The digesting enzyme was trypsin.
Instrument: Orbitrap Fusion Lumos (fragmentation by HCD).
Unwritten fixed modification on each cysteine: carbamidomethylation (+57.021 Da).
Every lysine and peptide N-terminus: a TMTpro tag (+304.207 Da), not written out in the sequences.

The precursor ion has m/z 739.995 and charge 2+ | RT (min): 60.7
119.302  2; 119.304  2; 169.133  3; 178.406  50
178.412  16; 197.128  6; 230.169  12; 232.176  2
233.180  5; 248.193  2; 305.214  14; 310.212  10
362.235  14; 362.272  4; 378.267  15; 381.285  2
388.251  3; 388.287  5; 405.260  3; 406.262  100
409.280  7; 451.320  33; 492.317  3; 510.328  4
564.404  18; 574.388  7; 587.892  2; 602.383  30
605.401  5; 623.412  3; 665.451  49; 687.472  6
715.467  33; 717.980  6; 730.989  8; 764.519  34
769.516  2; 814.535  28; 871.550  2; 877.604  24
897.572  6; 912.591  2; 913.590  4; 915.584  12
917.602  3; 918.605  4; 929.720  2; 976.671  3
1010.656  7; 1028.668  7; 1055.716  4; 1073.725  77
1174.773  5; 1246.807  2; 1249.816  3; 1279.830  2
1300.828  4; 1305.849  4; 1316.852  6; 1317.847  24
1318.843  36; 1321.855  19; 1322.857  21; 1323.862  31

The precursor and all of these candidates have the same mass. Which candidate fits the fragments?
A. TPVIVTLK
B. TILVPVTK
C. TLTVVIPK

TPVIVTLK, listed as A.

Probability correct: 99%
Annotation: 451.32 = y1 | 564.40 = y2 | 665.45 = y3 | 764.52 = y4 | 877.60 = y5 | 976.67 = y6 | 1073.73 = y7 | 406.26 = b1 | 602.38 = b3 | 715.47 = b4 | 814.54 = b5 | 915.58 = b6 | 1028.67 = b7 | 1055.72 = y7-H2O | 897.57 = b6-H2O | 1010.66 = b7-H2O | 378.27 = a1 | 574.39 = a3 | 687.47 = a4 | 730.99 = p-H2O++ | 169.13 = internal-PV-CO | 197.13 = internal-PV | 310.21 = internal-PVI | 409.28 = internal-PVIV | 510.33 = internal-PVIVT | 623.41 = internal-PVIVTL | 305.21 = whole tag